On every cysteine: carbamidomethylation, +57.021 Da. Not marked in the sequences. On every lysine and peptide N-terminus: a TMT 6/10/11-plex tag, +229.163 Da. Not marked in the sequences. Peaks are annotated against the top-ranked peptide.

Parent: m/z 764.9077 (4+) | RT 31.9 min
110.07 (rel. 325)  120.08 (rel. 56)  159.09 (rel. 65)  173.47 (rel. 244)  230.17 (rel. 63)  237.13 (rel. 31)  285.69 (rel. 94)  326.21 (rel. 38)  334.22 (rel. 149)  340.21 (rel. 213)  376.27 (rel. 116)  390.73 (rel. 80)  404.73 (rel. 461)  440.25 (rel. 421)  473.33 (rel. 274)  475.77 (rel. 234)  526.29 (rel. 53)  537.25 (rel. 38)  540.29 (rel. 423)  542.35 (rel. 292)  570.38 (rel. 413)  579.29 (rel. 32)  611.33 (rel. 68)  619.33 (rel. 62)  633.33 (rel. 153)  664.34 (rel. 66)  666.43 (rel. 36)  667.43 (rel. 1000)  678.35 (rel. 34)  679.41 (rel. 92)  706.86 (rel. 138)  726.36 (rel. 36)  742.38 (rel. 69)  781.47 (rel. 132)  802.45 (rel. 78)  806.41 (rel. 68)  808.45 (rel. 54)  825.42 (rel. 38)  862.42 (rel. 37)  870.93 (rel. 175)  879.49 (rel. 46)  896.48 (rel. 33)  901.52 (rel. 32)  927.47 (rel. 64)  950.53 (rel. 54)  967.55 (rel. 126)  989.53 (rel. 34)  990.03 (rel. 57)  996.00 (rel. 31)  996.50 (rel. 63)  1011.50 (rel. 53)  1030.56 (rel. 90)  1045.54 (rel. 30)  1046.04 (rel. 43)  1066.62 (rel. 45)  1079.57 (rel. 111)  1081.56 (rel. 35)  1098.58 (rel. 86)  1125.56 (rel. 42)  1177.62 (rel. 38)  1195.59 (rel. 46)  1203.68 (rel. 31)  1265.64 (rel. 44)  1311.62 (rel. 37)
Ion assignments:
376.27	y1
473.33	y2
570.38	y3
285.69	y3 2+
667.43	y4
334.22	y4 2+
781.47	y5
967.55	y6
1066.62	y7
1203.68	y8
896.48	y13 2+
989.53	y14 2+
542.35	b3
679.41	b4
340.21	b4 2+
808.45	b5
404.73	b5 2+
879.49	b6
440.25	b6 2+
950.53	b7
475.77	b7 2+
1079.57	b8
540.29	b8 2+
1265.64	b9
633.33	b9 2+
706.86	b10 2+
742.38	b11 2+
806.41	b12 2+
870.93	b13 2+
927.47	b14 2+
996.00	b15 2+
664.34	b15 3+
1045.54	b16 2+
1195.59	b18 2+
862.42	b13-NH3 2+
237.13	int HV
537.25	int HVWN
110.07	immonium H
120.08	immonium F
159.09	immonium W
230.17	whole tag
990.03	y14 2+ isotope
996.50	b15 2+ isotope
1046.04	b16 2+ isotope
Candidate: IAQHEAAEWFAQEIHVWNPPPK [0.99]
Monoisotopic mass: 3055.6074 Da
Mass error: -1.9 ppm
Intensity explained: 84%
Protein match: N-acetyltransferase-like protein (CTHT_0036120, G0S7A1)
Position in protein: 338-359
Observed mass: 3055.602 Da

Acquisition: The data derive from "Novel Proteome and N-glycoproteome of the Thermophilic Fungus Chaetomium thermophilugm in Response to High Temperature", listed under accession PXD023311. Sampled organism(s): Thermochaetoides thermophila. Recorded for this sample: strain: CGMCC 3.17990; material: mycelium; medium: CCM medium; time: 3 days growth; temperature: 30, 50 and 55 °C mixed in one TMT set; fraction: 7. Digestion: trypsin. The fragmentation method was HCD, and the measurements were made on Q Exactive Plus.